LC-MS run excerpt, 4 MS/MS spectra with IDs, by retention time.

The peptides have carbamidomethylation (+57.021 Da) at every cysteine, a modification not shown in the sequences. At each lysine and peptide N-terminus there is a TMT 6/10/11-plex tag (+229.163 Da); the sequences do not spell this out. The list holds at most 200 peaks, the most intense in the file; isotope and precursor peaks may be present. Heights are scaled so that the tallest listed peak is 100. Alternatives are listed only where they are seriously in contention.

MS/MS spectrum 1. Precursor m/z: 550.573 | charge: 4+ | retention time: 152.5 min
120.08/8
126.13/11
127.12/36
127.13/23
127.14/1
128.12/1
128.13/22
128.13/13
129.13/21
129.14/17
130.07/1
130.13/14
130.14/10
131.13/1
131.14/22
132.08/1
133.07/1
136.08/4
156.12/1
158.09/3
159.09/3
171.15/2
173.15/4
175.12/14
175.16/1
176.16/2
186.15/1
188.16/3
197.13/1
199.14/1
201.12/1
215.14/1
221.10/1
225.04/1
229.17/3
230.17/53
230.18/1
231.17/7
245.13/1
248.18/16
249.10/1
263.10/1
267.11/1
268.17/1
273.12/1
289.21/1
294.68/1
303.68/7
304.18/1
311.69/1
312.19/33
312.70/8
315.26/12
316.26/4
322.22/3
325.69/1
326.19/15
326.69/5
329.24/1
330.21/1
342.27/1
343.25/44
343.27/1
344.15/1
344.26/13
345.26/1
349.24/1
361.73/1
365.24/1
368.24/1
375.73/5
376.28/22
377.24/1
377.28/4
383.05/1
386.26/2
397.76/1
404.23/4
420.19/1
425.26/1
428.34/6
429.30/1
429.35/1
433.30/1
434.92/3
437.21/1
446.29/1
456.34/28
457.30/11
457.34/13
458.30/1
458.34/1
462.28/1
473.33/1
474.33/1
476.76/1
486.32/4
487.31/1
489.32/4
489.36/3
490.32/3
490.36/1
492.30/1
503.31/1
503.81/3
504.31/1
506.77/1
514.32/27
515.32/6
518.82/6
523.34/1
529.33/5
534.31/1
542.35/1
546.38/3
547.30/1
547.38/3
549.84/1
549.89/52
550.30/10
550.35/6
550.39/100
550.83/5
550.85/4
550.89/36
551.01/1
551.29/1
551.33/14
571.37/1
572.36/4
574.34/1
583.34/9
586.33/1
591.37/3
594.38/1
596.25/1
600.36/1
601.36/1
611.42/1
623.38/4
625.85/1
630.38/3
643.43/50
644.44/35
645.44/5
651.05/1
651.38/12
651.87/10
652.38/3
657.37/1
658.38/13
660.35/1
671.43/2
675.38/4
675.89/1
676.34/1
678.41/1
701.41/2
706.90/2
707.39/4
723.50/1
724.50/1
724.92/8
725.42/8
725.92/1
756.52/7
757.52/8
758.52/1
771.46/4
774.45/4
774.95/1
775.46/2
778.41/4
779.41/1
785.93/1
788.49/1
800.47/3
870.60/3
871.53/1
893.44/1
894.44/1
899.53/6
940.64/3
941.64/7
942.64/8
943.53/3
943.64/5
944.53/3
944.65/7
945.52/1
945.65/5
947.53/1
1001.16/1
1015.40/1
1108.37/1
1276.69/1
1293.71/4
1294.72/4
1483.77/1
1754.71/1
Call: LNGHVVVKDLDIFDR at M+1
ID confidence: 99%
Assigned peaks:
imm F: 120.08
reporter: 126.13
reporter: 127.12
reporter: 127.13
reporter: 127.14
reporter: 128.12
reporter: 128.13
reporter: 128.13
reporter: 129.13
reporter: 129.14
reporter: 130.13
reporter: 130.14
reporter: 131.13
reporter: 131.14
y1-NH3: 158.09
y1: 175.12
intact tag: 230.17
intact tag iso1: 231.17
y2-NH3: 273.12
a1: 315.26
a1 iso1: 316.26
b4^2: 326.19
b4^2 iso1: 326.69
b1: 343.25
int. DLD: 344.15
b1 iso1: 344.26
b1 iso2: 345.26
b5^2: 375.73
y3-NH3: 420.19
b6^2: 425.26
a2: 429.30
y3: 437.21
b2: 457.30
b2 iso1: 458.30
a3: 486.32
b3: 514.32
b3 iso1: 515.32
int. VKD: 572.36
a4: 623.38
y8^2: 625.85
b4: 651.38
b4 iso1: 652.38
int. VVKD: 671.43
y9^2: 675.38
y9^2 iso1: 675.89
int. KDLD: 701.41
y10^2: 724.92
y10^2 iso1: 725.42
y10^2 iso2: 725.92
y11^2: 774.45
y11^2 iso1: 774.95
y11^2 iso2: 775.46
y6: 778.41
y6 iso1: 779.41
y7: 893.44
y7 iso1: 894.44

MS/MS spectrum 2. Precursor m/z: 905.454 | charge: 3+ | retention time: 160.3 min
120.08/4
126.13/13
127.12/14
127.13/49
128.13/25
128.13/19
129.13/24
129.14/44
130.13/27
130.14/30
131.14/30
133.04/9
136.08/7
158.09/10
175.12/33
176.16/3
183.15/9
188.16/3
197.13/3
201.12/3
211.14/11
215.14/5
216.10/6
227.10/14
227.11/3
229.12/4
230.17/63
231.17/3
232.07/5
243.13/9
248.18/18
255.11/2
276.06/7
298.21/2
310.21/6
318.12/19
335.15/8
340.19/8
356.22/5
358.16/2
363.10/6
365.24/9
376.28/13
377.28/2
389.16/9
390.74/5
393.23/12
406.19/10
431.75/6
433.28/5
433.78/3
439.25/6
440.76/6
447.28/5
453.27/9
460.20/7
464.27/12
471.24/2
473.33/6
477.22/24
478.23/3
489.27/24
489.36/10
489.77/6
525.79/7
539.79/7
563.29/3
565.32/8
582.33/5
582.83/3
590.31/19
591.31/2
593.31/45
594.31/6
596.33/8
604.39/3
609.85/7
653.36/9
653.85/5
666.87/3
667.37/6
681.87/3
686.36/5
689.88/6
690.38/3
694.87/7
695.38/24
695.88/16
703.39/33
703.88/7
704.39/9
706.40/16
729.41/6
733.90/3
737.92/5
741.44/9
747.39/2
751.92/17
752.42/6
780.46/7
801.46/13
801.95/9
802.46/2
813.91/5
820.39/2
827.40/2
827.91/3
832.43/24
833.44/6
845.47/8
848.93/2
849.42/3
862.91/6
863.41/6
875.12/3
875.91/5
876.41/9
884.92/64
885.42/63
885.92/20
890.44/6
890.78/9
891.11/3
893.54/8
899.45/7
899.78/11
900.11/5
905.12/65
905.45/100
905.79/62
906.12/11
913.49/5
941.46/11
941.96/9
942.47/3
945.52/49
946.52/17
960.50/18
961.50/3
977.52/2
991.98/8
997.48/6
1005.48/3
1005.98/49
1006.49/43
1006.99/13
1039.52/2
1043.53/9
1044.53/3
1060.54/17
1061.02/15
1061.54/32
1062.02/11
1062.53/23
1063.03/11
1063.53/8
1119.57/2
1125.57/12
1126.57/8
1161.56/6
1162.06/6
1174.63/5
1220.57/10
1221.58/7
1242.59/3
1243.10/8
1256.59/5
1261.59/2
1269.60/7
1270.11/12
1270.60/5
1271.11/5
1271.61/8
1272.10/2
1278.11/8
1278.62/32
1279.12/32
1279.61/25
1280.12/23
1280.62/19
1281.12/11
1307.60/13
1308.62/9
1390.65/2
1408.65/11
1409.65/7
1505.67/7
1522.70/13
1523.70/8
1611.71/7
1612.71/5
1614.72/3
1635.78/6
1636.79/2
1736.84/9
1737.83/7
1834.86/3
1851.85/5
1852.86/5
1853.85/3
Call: YAELRDTINTSCDIELLAACR at M+1
ID confidence: 99%
Assigned peaks:
reporter: 126.13
reporter: 127.12
reporter: 127.13
reporter: 128.13
reporter: 128.13
reporter: 129.13
reporter: 129.14
reporter: 130.13
reporter: 130.14
reporter: 131.14
imm C(cam): 133.04
imm Y: 136.08
y1-NH3: 158.09
y1: 175.12
int. TI-H2O: 197.13
int. DI-CO: 201.12
int. TI: 215.14
int. NT: 216.10
int. DI: 229.12
intact tag: 230.17
intact tag iso1: 231.17
int. AC: 232.07
int. EL: 243.13
int. CD: 276.06
int. LLA: 298.21
y2-NH3: 318.12
y2: 335.15
int. IEL: 356.22
int. DIE: 358.16
int. SCD: 363.10
a1: 365.24
y3-NH3: 389.16
b1: 393.23
y3: 406.19
b5^2: 431.75
y4-NH3: 460.20
b2: 464.27
int. DIEL: 471.24
y4: 477.22
y4 iso1: 478.23
b6^2: 489.27
b6^2 iso1: 489.77
b7^2: 539.79
a3: 565.32
y5: 590.31
y5 iso1: 591.31
b3: 593.31
b3 iso1: 594.31
b8^2: 596.33
b9^2: 653.36
b9^2 iso1: 653.85
y6-NH3: 686.36
b10-H2O^2: 694.87
b10-H2O^2 iso1: 695.38
b10-H2O^2 iso2: 695.88
y6: 703.39
b10^2: 703.88
y6 iso1: 704.39
b4: 706.40
b11^2: 747.39
b12^2: 827.40
b12^2 iso1: 827.91
y7: 832.43
y7 iso1: 833.44
b5-NH3: 845.47
b13-H2O^2: 875.91
b13-NH3^2: 876.41
b13^2: 884.92
b13^2 iso1: 885.42
b13^2 iso2: 885.92
prec-NH3^3: 899.45
prec-NH3^3 iso1: 899.78
prec-NH3^3 iso2: 900.11
prec^3: 905.12
prec^3 iso1: 905.45
prec^3 iso2: 905.79
prec^3 iso3: 906.12
b14^2: 941.46
b14^2 iso1: 941.96
b14^2 iso2: 942.47
y8: 945.52
y8 iso1: 946.52
b6-NH3: 960.50
b6-NH3 iso1: 961.50
b6: 977.52
b15-NH3^2: 997.48
b15^2: 1005.98
b15^2 iso1: 1006.49
b15^2 iso2: 1006.99
y9: 1060.54
y18^2: 1061.02
b7-NH3: 1061.54
b8-NH3: 1174.63
y10: 1220.57
y10 iso1: 1221.58
y11: 1307.60
y11 iso1: 1308.62
y12-H2O: 1390.65
y12: 1408.65
y12 iso1: 1409.65
y13-NH3: 1505.67
y13: 1522.70
y13 iso1: 1523.70
y14: 1635.78
y14 iso1: 1636.79
y15: 1736.84
y16: 1851.85
y16 iso1: 1852.86
y16 iso2: 1853.85

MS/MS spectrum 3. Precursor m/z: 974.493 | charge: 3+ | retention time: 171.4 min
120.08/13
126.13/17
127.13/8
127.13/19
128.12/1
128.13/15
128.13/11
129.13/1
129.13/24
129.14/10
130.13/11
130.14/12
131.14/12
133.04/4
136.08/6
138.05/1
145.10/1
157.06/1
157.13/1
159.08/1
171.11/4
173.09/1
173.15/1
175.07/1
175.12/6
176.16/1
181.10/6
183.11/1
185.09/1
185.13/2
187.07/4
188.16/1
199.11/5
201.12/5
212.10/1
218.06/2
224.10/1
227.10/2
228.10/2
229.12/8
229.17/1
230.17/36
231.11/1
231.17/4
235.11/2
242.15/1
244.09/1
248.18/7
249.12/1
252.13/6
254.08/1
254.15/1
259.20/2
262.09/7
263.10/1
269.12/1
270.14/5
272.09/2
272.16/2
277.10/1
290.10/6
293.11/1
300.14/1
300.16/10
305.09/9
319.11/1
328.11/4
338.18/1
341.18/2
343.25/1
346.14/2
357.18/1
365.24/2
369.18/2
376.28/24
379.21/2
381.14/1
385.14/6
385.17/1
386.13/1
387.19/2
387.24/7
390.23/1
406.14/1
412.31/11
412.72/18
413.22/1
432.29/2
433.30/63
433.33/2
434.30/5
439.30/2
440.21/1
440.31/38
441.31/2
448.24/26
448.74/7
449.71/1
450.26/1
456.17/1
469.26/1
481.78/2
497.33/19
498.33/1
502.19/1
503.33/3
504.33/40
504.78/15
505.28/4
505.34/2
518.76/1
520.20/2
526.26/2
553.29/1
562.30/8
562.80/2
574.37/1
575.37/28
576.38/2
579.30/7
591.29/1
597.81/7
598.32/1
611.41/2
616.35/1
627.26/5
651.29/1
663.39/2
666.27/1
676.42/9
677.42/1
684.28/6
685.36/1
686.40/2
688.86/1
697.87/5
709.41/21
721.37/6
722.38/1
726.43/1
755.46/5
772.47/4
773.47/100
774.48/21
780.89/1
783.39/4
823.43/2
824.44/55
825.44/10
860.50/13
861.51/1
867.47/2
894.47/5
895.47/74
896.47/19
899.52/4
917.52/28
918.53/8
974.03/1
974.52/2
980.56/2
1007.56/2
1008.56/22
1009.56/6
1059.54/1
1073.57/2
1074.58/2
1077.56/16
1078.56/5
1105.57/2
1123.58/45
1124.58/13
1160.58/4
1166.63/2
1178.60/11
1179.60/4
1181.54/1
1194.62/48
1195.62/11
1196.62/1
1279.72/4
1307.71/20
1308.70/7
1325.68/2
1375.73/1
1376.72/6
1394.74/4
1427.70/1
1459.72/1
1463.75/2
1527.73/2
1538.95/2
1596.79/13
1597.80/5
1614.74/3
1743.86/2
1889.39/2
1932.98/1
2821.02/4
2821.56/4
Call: PIGPDDAIDALSSDFTCGSPTAAGK
ID confidence: 99%
Assigned peaks:
imm F: 120.08
reporter: 126.13
reporter: 127.13
reporter: 127.13
reporter: 128.12
reporter: 128.13
reporter: 128.13
reporter: 129.13
reporter: 129.13
reporter: 129.14
reporter: 130.13
reporter: 130.14
reporter: 131.14
imm C(cam): 133.04
int. TA-CO: 145.10
int. SS-H2O: 157.06
int. AI-CO: 157.13
int. DA-CO: 159.08
int. IG: 171.11
int. TA: 173.09
int. SS: 175.07
int. PT-H2O: 181.10
int. LS-H2O: 183.11
int. SP: 185.09
int. AI: 185.13
int. DA: 187.07
int. PT: 199.11
int. LS: 201.12
int. CG: 218.06
int. ID: 229.12
intact tag: 230.17
int. FT-H2O: 231.11
intact tag iso1: 231.17
int. DF-CO: 235.11
int. FT: 249.12
int. PTA-H2O: 252.13
int. ALS-H2O: 254.15
int. TC: 262.09
int. DF: 263.10
int. PTA: 270.14
int. SSD-H2O: 272.09
int. ALS: 272.16
int. SSD: 290.10
int. DAI: 300.16
int. CGS: 305.09
int. TCG: 319.11
int. PDD: 328.11
int. PTAA: 341.18
int. SPTA: 357.18
y1: 376.28
int. GPDD: 385.14
int. DALS: 387.19
y6^2: 387.24
int. TCGS: 406.14
a2: 412.31
y2: 433.30
y2 iso1: 434.30
b2: 440.31
b2 iso1: 441.31
y8-H2O^2: 450.26
b3: 497.33
b3 iso1: 498.33
y3: 504.33
y3 iso1: 505.34
y4: 575.37
y4 iso1: 576.38
int. PDDAID: 627.26
y5: 676.42
y5 iso1: 677.42
b5: 709.41
y6-H2O: 755.46
y6: 773.47
y6 iso1: 774.48
b6: 824.44
b6 iso1: 825.44
y7: 860.50
y7 iso1: 861.51
b7: 895.47
b7 iso1: 896.47
y8-H2O: 899.52
y8: 917.52
y8 iso1: 918.53
a8: 980.56
b8: 1008.56
b8 iso1: 1009.56
y9-H2O: 1059.54
y9: 1077.56
y9 iso1: 1078.56
b9-H2O: 1105.57
b9: 1123.58
b9 iso1: 1124.58
y10-H2O: 1160.58
a10: 1166.63
y10: 1178.60
y10 iso1: 1179.60
b10: 1194.62
b10 iso1: 1195.62
b10 iso2: 1196.62
a11: 1279.72
b11: 1307.71
b11 iso1: 1308.70
y11: 1325.68
b12-H2O: 1376.72
b12: 1394.74
b13-H2O: 1463.75
y13: 1527.73
b14: 1596.79
b14 iso1: 1597.80
b15: 1743.86

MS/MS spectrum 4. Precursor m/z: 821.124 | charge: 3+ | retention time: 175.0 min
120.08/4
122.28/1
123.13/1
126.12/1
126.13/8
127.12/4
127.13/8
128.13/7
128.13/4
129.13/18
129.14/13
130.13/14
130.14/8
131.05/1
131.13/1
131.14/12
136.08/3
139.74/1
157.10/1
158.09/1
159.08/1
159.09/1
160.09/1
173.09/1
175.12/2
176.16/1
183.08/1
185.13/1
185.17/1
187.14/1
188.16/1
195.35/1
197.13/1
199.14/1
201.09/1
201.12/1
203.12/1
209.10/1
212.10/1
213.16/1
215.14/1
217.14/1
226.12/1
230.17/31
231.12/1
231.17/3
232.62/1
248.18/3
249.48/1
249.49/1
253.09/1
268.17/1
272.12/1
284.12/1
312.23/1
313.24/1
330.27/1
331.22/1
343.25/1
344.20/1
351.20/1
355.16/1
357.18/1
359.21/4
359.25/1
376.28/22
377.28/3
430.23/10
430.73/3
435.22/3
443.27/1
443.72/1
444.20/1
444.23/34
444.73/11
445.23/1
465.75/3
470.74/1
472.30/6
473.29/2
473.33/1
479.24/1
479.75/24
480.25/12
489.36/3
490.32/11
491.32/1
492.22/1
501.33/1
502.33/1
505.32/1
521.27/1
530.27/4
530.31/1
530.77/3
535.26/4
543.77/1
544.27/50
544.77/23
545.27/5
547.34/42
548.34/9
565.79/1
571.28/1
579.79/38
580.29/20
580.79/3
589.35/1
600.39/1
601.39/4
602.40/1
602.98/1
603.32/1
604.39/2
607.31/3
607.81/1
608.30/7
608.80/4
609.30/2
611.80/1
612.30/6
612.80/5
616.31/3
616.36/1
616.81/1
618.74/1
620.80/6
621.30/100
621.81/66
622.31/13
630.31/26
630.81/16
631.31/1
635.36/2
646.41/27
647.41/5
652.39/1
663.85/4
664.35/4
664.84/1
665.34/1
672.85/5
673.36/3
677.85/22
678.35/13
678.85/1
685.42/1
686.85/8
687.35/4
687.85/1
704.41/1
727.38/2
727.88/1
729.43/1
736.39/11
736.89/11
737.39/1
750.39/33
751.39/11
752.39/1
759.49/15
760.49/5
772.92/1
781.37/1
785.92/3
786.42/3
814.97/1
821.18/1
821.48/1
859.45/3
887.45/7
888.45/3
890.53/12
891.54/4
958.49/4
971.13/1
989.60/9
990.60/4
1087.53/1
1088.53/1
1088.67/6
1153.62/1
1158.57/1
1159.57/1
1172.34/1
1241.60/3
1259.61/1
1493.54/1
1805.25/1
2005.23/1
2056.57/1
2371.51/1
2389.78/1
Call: ELYDHAEATIVVMLVGNK at M+1
ID confidence: 99%
Assigned peaks:
reporter: 126.12
reporter: 126.13
reporter: 127.12
reporter: 127.13
reporter: 128.13
reporter: 128.13
reporter: 129.13
reporter: 129.14
reporter: 130.13
reporter: 130.14
reporter: 131.13
reporter: 131.14
imm Y: 136.08
int. VG: 157.10
int. AT: 173.09
int. AE-H2O: 183.08
int. IV-CO: 185.17
int. TI-CO: 187.14
int. TI-H2O: 197.13
int. VV: 199.14
int. AE: 201.09
int. VM-CO: 203.12
int. HA: 209.10
int. IV: 213.16
int. TI: 215.14
intact tag: 230.17
int. VM: 231.12
intact tag iso1: 231.17
int. DH: 253.09
int. AEA: 272.12
int. IVV: 312.23
a1: 331.22
int. VML: 344.20
b1: 359.21
y1-NH3: 359.25
y1: 376.28
y1 iso1: 377.28
b5-H2O^2: 435.22
int. IVVM: 443.27
b5^2: 444.23
b5^2 iso1: 444.73
b5^2 iso2: 445.23
b6-H2O^2: 470.74
b2: 472.30
y2-NH3: 473.29
b6^2: 479.75
b6^2 iso1: 480.25
y2: 490.32
y2 iso1: 491.32
y3-NH3: 530.31
b7-H2O^2: 535.26
b7^2: 544.27
b7^2 iso1: 544.77
b7^2 iso2: 545.27
y3: 547.34
y3 iso1: 548.34
b8^2: 579.79
b8^2 iso1: 580.29
b8^2 iso2: 580.79
b9-H2O^2: 621.30
b9-H2O^2 iso1: 621.81
b9-H2O^2 iso2: 622.31
b9^2: 630.31
b9^2 iso1: 630.81
b9^2 iso2: 631.31
b3: 635.36
y4: 646.41
y4 iso1: 647.41
b10-H2O^2: 677.85
b10-H2O^2 iso1: 678.35
b10-H2O^2 iso2: 678.85
b10^2: 686.85
b10^2 iso1: 687.35
b10^2 iso2: 687.85
b11-H2O^2: 727.38
b11-H2O^2 iso1: 727.88
b11^2: 736.39
b11^2 iso1: 736.89
b11^2 iso2: 737.39
b4: 750.39
b4 iso1: 751.39
b4 iso2: 752.39
y5: 759.49
y5 iso1: 760.49
b12^2: 785.92
b12^2 iso1: 786.42
a5: 859.45
b5: 887.45
b5 iso1: 888.45
y6: 890.53
y6 iso1: 891.54
b6: 958.49
y7: 989.60
y7 iso1: 990.60
b7: 1087.53
b7 iso1: 1088.53
y8: 1088.67
b8: 1158.57
b8 iso1: 1159.57
b9-H2O: 1241.60
b9: 1259.61

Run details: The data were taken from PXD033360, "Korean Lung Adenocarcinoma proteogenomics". Sample origin: Homo sapiens. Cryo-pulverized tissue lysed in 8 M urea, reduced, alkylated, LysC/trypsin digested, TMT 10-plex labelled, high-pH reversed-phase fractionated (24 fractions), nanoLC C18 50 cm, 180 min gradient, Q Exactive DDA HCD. Conditions of this sample: material: lung tissue; clinical group: never-smoker lung adenocarcinoma without EGFR or ALK alteration; extract: tryptic peptides, high-pH reversed-phase fraction, global proteome; fraction: 9. The protein sample was treated with trypsin for digestion. The instrument was Q Exactive, and the fragmentation method was HCD.